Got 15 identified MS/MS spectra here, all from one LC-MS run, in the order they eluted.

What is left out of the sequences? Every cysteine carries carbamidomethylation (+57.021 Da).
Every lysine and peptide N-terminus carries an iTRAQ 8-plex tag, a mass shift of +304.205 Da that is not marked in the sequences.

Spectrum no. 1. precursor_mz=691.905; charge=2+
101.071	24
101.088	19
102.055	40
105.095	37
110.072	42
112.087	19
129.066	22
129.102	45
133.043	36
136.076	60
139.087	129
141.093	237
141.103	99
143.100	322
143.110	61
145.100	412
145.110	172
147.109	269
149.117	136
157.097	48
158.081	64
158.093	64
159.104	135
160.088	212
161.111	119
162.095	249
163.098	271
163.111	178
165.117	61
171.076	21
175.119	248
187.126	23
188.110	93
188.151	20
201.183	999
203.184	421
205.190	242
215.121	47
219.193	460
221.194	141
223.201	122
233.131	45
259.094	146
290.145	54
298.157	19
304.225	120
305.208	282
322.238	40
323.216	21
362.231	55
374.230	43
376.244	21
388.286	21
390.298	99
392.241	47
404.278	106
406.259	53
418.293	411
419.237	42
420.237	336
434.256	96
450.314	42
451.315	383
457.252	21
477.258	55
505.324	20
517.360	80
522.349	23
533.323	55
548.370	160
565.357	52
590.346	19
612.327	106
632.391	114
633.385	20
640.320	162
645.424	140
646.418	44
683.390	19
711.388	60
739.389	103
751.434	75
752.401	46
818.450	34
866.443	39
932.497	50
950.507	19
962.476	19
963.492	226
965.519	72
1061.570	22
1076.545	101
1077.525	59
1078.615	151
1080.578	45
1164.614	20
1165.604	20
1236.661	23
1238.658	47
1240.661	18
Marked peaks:
ion	m/z
y1	451.315
y2	565.357
y4	751.434
y5	866.443
y6	965.519
b1	418.293
b2	517.360
b3	632.391
b5	818.450
b6	932.497
a1	390.298
prec-NH3++	683.390
Imm-E	102.055
intact tag	305.208
First choice: LVDGENK
Chance of being right: 90%
Runners-up: n/a

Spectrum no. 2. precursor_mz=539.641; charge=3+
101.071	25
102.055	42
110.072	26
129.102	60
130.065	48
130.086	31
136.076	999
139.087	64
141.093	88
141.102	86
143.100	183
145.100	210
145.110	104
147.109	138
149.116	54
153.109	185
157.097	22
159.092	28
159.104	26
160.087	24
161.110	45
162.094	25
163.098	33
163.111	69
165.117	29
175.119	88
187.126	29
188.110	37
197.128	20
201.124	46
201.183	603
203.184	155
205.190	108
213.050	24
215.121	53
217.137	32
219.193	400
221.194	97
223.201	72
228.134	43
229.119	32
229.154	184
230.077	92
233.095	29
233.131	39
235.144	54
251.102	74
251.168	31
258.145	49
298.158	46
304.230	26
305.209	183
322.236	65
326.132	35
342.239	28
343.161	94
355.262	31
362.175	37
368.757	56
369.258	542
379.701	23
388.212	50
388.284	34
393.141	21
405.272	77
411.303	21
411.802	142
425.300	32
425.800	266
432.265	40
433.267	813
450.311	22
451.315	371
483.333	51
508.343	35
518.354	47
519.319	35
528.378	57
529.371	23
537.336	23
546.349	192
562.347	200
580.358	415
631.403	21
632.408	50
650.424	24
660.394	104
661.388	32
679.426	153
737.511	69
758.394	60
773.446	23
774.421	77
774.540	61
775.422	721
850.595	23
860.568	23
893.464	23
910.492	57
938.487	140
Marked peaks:
ion	m/z
y1	451.315
y2	580.358
y3	679.426
b1	433.267
b2	546.349
b3	660.394
b4	775.422
b5	938.487
y2-H2O	562.347
b4-NH3	758.394
a1	405.272
a2	518.354
a5	910.492
internal VE-CO	201.124
internal IN	228.134
internal VE	229.119
internal ND	230.077
internal IND	343.161
internal NDY	393.141
Imm-Q	101.071
Imm-E	102.055
Imm-Y	136.076
intact tag	305.209
First choice: QINDYVEK
Chance of being right: 99%
Runners-up: n/a

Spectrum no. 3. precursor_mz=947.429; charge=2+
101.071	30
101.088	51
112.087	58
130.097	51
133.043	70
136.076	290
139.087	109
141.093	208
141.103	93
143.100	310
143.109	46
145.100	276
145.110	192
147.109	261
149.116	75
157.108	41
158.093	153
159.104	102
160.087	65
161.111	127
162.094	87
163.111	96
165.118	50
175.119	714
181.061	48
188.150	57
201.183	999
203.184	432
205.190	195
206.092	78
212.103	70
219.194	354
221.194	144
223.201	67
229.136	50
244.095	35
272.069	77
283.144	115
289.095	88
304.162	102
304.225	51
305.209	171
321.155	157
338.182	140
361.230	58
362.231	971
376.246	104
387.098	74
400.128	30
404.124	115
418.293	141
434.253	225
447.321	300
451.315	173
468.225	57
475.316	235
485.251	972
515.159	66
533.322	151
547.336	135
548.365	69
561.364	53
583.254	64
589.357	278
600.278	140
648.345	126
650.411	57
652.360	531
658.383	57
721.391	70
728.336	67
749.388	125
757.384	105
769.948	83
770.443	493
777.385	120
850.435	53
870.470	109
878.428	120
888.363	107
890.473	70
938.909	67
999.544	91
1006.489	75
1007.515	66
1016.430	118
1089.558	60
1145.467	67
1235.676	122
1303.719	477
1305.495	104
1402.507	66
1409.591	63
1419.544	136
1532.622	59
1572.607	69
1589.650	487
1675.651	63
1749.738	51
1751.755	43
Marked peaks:
ion	m/z
y1	175.119
y2	338.182
y3	485.251
y4	600.278
y5	728.336
y6	888.363
y7	1016.430
y8	1145.467
y9	1305.495
y10	1419.544
y11	1532.622
b1	362.231
b2	475.316
b3	589.357
b4	749.388
b5	878.428
b6	1006.489
b9	1409.591
y1-H2O	157.108
y1-NH3	158.093
y2-NH3	321.155
y3-NH3	468.225
y4-NH3	583.254
y10-NH3	1402.507
a2	447.321
a3	561.364
a4	721.391
a5	850.435
prec-NH3++	938.909
internal NCE	404.124
Imm-Q	101.071
Imm-R-NH3	112.087
Imm-C(cam)	133.043
Imm-Y	136.076
First choice: GLNCEQCQDFYR
Chance of being right: 99%
Runners-up: n/a

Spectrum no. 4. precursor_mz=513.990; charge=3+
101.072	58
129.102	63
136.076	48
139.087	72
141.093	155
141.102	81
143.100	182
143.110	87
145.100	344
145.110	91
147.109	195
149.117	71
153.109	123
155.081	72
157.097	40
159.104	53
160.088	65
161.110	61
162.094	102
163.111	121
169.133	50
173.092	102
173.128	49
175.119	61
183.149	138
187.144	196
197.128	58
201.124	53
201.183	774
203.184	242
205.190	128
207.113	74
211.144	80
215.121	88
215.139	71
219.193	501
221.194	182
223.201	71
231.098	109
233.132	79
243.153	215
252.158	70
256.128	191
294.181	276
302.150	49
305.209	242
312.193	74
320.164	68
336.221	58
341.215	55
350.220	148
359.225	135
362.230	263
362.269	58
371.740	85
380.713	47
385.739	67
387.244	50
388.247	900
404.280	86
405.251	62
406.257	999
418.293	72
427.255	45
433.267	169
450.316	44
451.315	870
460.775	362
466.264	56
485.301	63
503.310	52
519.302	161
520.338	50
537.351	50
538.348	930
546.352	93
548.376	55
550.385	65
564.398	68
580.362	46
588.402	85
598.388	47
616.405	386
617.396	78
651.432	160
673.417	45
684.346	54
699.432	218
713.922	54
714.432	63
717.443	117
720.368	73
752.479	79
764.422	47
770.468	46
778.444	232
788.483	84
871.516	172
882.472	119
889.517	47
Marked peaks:
ion	m/z
y1	451.315
y2	538.348
y3	651.432
y4	752.479
b1	406.257
b2	503.310
b3	616.405
b4	717.443
b5	788.483
b6	889.517
y2-H2O	520.338
b2-H2O	485.301
b3-H2O	598.388
b4-H2O	699.432
b5-H2O	770.468
b6-H2O	871.516
a3	588.402
internal PLT-H2O	294.181
internal PLT	312.193
intact tag	305.209
First choice: TPLTATLSK
Chance of being right: 99%
Runners-up: n/a

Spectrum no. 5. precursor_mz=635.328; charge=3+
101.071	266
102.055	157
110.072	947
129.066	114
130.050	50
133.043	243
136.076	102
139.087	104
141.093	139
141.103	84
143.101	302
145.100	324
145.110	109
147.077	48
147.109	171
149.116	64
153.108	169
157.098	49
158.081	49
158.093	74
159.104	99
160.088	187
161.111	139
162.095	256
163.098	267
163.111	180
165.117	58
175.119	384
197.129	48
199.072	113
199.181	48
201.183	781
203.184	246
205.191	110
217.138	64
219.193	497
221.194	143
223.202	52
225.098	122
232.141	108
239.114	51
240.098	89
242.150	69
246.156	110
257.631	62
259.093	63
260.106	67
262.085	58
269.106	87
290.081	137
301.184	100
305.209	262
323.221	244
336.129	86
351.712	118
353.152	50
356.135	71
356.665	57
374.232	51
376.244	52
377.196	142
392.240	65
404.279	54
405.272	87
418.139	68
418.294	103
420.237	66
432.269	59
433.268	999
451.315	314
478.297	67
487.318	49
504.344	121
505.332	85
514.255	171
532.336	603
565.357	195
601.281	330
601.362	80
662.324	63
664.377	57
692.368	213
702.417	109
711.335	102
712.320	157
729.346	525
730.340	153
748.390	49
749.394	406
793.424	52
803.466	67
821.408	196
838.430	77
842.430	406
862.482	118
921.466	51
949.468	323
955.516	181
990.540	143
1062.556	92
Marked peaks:
ion	m/z
y1	175.119
y2	246.156
y3	377.196
y4	514.255
y4++	257.631
y5	601.281
y6	729.346
y7	842.430
y8	955.516
b1	433.268
b2	532.336
b3	692.368
b4	821.408
b5	949.468
b6	1062.556
y1-NH3	158.093
y6-H2O	711.335
y6-NH3	712.320
y6-NH3++	356.665
a1	405.272
a2	504.344
a3	664.377
internal CEQ	418.139
Imm-Q	101.071
Imm-E	102.055
Imm-H	110.072
Imm-C(cam)	133.043
First choice: QVCEQLIQSHMAR
Chance of being right: 99%
Runners-up: n/a
Further peaks fit a co-eluting peptide: SLEDLQLTHNK, charge 3, m/z 636.03; its peaks: y1 451.315, b2 505.332, y2 565.357, y3 702.417, b4 749.394, y4 803.466, b5 862.482, b6 990.540

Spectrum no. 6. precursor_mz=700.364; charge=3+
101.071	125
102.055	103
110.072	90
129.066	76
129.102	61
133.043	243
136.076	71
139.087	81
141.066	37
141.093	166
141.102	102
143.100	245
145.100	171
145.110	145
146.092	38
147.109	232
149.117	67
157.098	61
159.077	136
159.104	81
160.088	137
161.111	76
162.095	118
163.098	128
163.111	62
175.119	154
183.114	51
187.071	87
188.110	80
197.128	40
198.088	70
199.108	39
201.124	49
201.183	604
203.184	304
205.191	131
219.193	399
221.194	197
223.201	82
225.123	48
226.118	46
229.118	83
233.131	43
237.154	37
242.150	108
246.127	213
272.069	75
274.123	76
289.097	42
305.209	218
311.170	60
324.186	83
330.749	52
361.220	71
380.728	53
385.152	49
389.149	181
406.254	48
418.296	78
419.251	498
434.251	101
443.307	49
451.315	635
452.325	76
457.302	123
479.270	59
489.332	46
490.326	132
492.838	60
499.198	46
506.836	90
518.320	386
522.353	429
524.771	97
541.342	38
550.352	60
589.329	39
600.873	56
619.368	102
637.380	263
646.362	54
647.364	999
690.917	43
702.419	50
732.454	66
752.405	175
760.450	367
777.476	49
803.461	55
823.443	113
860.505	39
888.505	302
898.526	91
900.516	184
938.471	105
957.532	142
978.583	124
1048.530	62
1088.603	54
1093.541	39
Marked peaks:
ion	m/z
y1	451.315
y2	522.353
y3	637.380
y4	752.405
y5	823.443
y6	938.471
b1	419.251
b2	518.320
b3	647.364
b4	760.450
b5	888.505
b6	1048.530
a2	490.326
a3	619.368
a4	732.454
a5	860.505
internal CLD	389.149
Imm-Q	101.071
Imm-E	102.055
Imm-C(cam)	133.043
intact tag	305.209
First choice: NVELQCLDADDAK
Chance of being right: 99%
Runners-up: n/a

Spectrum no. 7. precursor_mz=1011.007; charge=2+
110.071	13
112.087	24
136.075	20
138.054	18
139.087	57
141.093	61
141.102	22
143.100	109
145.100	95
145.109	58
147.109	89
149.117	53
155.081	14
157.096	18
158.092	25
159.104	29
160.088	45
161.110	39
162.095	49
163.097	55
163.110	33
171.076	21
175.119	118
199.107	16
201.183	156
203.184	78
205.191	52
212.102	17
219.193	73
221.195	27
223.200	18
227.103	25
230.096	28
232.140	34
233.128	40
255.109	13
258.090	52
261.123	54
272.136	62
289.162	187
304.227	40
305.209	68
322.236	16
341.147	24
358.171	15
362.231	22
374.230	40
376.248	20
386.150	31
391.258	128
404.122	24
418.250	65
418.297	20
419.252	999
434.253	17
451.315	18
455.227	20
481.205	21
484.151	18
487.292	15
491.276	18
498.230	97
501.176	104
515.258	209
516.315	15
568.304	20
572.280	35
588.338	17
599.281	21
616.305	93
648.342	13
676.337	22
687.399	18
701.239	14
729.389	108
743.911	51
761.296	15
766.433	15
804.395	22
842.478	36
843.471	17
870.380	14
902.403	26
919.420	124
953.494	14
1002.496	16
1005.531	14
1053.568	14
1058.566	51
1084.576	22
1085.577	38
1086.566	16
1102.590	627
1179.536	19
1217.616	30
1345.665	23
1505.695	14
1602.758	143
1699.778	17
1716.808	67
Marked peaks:
ion	m/z
y1	175.119
y2	289.162
y4	515.258
y5	616.305
y6	729.389
y7	842.478
y8	1005.531
y9	1102.590
y10	1217.616
y11	1345.665
y12	1505.695
y13	1602.758
b1	419.252
b2	516.315
b3	676.337
b4	804.395
b5	919.420
b7	1179.536
y1-NH3	158.092
y2-NH3	272.136
y4-NH3	498.230
y5-NH3	599.281
y9-H2O	1084.576
y9-NH3	1085.577
b5-NH3	902.403
a1	391.258
a3	648.342
prec-NH3++	1002.496
internal TP	199.107
internal PE	227.103
internal PC-CO	230.096
internal PY-CO	233.128
internal PC	258.090
internal PY	261.123
internal QDP	341.147
internal PCQ	386.150
internal CQD	404.122
internal PYIL	487.292
internal PCQD	501.176
internal PYILT	588.338
internal PCQDPY	761.296
Imm-R-NH3	112.087
Imm-Y	136.075
First choice: NPCQDPYILTPENR
Chance of being right: 99%
Runners-up: n/a

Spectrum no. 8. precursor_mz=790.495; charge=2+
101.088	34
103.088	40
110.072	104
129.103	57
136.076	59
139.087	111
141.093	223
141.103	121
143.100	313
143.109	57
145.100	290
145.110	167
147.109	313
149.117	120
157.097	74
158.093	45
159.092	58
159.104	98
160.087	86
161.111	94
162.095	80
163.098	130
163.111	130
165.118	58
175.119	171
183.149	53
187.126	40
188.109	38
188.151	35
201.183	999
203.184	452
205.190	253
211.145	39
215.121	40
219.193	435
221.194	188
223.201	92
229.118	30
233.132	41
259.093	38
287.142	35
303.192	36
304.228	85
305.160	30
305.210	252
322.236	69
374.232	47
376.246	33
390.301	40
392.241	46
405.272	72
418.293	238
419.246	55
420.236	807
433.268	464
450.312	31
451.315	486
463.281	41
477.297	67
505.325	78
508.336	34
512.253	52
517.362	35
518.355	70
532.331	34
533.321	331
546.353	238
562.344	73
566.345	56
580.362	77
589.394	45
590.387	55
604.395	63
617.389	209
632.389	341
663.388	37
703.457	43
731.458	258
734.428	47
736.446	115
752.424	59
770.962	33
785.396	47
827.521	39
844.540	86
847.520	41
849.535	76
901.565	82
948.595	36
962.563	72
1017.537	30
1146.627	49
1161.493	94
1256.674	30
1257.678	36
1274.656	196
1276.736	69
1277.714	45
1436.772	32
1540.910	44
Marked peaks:
ion	m/z
y1	451.315
y2	580.362
y4	736.446
y5	849.535
y6	948.595
b1	420.236
b2	533.321
b3	632.389
b4	731.458
b5	844.540
b6	901.565
y2-H2O	562.344
a1	392.241
a2	505.325
a3	604.395
a4	703.457
intact tag	305.210
First choice: DIVVLGVEK
Chance of being right: 99%
Runners-up: n/a
Further peaks fit a co-eluting peptide: QLAPIWDK, charge 2, m/z 789.97; its peaks: b2 546.353, y2 566.345, b3 617.389, y3 752.424, b5 827.521, y5 962.563

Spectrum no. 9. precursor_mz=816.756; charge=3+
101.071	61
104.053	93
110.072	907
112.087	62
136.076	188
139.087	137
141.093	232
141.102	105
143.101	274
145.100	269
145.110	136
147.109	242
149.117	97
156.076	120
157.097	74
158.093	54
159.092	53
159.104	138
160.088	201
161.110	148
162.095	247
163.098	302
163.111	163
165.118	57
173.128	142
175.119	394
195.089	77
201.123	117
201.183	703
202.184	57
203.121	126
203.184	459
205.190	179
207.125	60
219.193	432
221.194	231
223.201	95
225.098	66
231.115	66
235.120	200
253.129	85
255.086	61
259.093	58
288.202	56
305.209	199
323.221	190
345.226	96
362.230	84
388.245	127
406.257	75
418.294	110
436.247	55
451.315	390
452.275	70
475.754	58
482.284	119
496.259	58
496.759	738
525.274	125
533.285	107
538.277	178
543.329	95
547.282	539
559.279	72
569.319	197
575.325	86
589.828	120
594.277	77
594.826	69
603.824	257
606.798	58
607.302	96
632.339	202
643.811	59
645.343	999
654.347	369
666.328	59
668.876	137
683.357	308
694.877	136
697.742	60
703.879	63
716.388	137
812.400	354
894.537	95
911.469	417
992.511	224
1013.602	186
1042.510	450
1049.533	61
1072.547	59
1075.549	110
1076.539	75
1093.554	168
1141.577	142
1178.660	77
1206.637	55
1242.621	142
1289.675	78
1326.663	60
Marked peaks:
ion	m/z
y1	175.119
y2	288.202
y3	345.226
y4	482.284
y5	569.319
y6	683.357
y7	812.400
y8	911.469
y9	1042.510
y10	1141.577
y11	1242.621
b1	436.247
b6	992.511
b6++	496.759
b7	1093.554
b7++	547.282
b8	1206.637
b8++	603.824
b9++	654.347
b10++	703.879
y1-NH3	158.093
y6-NH3	666.328
b2-NH3	575.325
b7-H2O	1075.549
b7-NH3	1076.539
b7-H2O++	538.277
b8-H2O++	594.826
b9-H2O	1289.675
b9-H2O++	645.343
b10-H2O++	694.877
internal TV-CO	173.128
internal HG	195.089
internal TV	201.123
internal VM-CO	203.121
internal SH	225.098
internal VM	231.115
Imm-M	104.053
Imm-H	110.072
Imm-R-NH3	112.087
intact tag	305.209
First choice: MRPSTDTITVMVENSHGLR
Chance of being right: 99%
Runners-up: n/a

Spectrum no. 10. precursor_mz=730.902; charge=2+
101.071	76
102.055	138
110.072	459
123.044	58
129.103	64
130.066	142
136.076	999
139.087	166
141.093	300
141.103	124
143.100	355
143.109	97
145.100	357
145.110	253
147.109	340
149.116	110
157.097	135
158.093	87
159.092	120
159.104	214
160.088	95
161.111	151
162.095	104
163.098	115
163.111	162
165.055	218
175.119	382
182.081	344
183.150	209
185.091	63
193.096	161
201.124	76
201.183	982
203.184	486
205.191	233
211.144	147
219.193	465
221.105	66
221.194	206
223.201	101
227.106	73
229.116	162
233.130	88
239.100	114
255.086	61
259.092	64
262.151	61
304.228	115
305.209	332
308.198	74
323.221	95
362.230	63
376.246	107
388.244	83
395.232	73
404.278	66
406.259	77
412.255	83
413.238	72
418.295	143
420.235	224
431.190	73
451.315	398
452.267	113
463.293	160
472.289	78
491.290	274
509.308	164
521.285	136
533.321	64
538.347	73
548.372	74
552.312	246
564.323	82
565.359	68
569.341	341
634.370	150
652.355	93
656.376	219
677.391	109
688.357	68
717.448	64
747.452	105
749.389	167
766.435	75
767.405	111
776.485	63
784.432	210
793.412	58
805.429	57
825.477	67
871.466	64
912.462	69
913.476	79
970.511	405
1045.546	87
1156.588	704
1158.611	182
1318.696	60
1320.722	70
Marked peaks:
ion	m/z
y1	175.119
y2	262.151
y4	472.289
y5	569.341
y6	656.376
y7	784.432
y8	970.511
b1	491.290
b3	805.429
y1-NH3	158.093
y5-NH3	552.312
y7-NH3	767.405
a1	463.293
Imm-Q	101.071
Imm-W	159.092
First choice: WWQSPPLSR
Chance of being right: 99%
Runners-up: n/a

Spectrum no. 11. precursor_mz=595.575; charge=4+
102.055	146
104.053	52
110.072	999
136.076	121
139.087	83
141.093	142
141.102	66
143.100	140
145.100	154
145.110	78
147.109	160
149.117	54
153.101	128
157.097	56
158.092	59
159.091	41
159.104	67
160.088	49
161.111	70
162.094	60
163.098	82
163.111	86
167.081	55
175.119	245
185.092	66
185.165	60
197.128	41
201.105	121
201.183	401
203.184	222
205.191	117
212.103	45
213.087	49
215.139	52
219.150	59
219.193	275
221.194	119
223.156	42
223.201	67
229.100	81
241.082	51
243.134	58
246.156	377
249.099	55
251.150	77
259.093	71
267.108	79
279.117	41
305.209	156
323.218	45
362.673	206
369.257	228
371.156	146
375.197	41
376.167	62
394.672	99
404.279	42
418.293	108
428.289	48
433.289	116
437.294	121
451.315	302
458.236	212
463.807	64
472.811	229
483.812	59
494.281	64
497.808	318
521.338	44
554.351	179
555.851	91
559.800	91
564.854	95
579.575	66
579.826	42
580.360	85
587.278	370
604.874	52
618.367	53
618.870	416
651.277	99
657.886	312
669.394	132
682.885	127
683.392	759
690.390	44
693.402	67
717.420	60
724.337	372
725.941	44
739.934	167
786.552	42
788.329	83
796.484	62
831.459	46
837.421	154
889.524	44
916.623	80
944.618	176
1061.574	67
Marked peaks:
ion	m/z
y1	175.119
y2	246.156
y3	375.197
y5	651.277
y6	788.329
y6++	394.672
b1++	369.257
b2++	433.289
b3++	497.808
b4++	554.351
b5++	618.870
b6++	683.392
b7++	739.934
b8++	796.484
y1-NH3	158.092
y4-CH4SO	458.236
y5-CH4SO	587.278
y6-CH4SO	724.337
y6-CH4SO++	362.673
y7-CH4SO	837.421
prec-CH4SO++++	579.575
Imm-E	102.055
Imm-M	104.053
Imm-H	110.072
intact tag	305.209
prec-CH4SO++++ 13C	579.826
First choice: KQELEEILHEM[Oxidation]EAR
Chance of being right: 99%
Runners-up: n/a

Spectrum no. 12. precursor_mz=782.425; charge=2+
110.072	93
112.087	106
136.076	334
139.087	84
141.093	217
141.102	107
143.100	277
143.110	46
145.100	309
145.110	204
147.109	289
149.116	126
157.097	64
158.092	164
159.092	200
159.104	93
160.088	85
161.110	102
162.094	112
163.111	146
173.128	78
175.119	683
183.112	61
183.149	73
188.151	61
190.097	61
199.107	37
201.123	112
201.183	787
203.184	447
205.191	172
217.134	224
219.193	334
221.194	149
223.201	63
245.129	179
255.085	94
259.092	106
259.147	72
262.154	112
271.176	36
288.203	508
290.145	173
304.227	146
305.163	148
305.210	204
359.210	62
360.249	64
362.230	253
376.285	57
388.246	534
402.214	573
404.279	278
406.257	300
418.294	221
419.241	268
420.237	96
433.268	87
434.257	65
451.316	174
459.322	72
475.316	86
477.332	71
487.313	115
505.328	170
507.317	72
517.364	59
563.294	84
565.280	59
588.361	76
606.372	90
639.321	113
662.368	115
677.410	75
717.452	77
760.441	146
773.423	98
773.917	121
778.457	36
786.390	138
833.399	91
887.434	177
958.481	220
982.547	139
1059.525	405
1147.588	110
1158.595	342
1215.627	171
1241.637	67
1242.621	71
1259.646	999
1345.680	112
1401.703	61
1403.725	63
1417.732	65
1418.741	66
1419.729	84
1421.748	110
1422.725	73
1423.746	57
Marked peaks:
ion	m/z
y1	175.119
y3	419.241
y5	639.321
y6	786.390
y7	887.434
y8	958.481
y9	1059.525
y10	1158.595
b1	406.257
b2	505.328
b3	606.372
b4	677.410
b5	778.457
b7	982.547
y1-NH3	158.092
y2-NH3	305.163
y3-NH3	402.214
y4-NH3	565.280
b2-H2O	487.313
b3-H2O	588.361
b5-H2O	760.441
a2	477.332
prec-H2O++	773.423
prec-NH3++	773.917
Imm-R-NH3	112.087
Imm-Y	136.076
intact tag	305.210
First choice: TVTATFGYPFR
Chance of being right: 99%
Runners-up: n/a

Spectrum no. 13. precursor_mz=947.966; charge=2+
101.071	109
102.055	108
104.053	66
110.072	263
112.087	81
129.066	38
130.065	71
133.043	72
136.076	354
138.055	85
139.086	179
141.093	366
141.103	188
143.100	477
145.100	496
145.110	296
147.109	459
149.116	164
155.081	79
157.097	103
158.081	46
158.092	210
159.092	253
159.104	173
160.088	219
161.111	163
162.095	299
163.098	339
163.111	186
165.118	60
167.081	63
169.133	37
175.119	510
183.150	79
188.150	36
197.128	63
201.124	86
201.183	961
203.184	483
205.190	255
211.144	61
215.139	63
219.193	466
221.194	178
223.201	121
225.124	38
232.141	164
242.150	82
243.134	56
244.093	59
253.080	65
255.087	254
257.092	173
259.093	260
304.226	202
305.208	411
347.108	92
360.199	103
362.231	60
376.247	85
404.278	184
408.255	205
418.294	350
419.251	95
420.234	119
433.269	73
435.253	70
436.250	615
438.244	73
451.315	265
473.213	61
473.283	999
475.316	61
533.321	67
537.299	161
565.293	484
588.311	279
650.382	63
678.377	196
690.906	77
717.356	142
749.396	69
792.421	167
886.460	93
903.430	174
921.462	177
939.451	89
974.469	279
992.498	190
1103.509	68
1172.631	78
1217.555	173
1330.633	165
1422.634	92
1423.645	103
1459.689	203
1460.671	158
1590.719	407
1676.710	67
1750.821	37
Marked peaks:
ion	m/z
y1	175.119
y2	232.141
y3	360.199
y4	473.283
y5	588.311
y6	717.356
y7	903.430
y8	974.469
y9	1103.509
y10	1217.555
y11	1330.633
y12	1459.689
b1	436.250
b2	565.293
b3	678.377
b4	792.421
b5	921.462
b6	992.498
b9	1422.634
y1-NH3	158.092
a1	408.255
a2	537.299
a3	650.382
prec-NH3++	939.451
Imm-Q	101.071
Imm-E	102.055
Imm-M	104.053
Imm-R-NH3	112.087
Imm-W	159.092
b9 13C	1423.645
First choice: MELNEAWEDLQGR
Chance of being right: 99%
Runners-up: n/a

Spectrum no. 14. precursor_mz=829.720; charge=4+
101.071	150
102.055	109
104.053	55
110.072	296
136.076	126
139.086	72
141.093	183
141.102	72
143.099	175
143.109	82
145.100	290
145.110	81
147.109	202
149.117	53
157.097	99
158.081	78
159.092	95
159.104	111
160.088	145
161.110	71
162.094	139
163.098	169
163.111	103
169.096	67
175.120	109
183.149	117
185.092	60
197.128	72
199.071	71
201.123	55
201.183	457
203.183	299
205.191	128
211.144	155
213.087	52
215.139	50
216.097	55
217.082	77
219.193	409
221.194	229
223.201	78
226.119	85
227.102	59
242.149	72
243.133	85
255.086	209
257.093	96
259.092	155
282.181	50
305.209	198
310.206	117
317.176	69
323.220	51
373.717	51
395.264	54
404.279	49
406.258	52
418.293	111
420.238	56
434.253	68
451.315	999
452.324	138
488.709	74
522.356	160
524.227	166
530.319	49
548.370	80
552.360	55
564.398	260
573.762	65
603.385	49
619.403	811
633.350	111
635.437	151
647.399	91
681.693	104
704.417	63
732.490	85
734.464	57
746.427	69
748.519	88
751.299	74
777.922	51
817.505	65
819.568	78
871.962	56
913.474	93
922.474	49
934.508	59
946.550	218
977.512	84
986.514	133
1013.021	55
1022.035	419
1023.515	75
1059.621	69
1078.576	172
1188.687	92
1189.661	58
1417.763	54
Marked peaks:
ion	m/z
y1	451.315
y2	522.356
y3	619.403
y3++	310.206
y4	732.490
b1	434.253
b3	633.350
b4	746.427
b6	934.508
b10	1417.763
b11++	777.922
b13++	871.962
b14++	922.474
b15++	986.514
b16++	1022.035
b17++	1078.576
b14-H2O++	913.474
b15-H2O++	977.512
b16-H2O++	1013.021
a1	406.258
internal LPA	282.181
internal LLPA	395.264
Imm-Q	101.071
Imm-E	102.055
Imm-H	110.072
intact tag	305.209
First choice: EQALSTLQLEHTSTQALVSELLPAK
Chance of being right: 99%
Runners-up: n/a

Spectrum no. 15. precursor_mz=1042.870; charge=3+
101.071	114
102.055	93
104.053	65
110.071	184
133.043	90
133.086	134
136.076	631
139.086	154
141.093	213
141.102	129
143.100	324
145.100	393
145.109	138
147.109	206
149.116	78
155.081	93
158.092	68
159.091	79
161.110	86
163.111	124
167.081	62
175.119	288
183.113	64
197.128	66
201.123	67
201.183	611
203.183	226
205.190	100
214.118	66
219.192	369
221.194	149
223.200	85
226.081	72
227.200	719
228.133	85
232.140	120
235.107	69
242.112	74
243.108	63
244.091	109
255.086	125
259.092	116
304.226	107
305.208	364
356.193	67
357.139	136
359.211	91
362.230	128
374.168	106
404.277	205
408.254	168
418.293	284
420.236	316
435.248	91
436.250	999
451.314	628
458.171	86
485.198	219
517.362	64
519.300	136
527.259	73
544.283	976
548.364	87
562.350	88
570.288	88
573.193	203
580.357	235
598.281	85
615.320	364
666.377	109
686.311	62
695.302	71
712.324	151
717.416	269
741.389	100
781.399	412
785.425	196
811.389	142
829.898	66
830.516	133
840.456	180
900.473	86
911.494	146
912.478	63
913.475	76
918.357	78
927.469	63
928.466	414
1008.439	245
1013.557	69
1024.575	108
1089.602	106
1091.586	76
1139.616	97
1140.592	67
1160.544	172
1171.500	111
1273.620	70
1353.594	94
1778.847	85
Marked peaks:
ion	m/z
y1	451.314
y2	580.357
y3	717.416
y3++	359.211
y6	1089.602
b1	436.250
b6	1008.439
b7	1171.500
y2-H2O	562.350
b9-H2O	1353.594
a1	408.254
internal LNQ	356.193
internal PCAE	458.171
internal PCAED	573.193
Imm-Q	101.071
Imm-E	102.055
Imm-M	104.053
Imm-H	110.071
Imm-C(cam)	133.043
Imm-Y	136.076
intact tag	305.208
First choice: MPCAEDYLSVVLNQLCVLHEK
Chance of being right: 90%
Runners-up: n/a

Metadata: In terms of species, the sample is from Homo sapiens. Experimental condition: material: uterosacral ligament connective tissue. Proteolytic enzyme: trypsin. Instrument of acquisition: Q Exactive.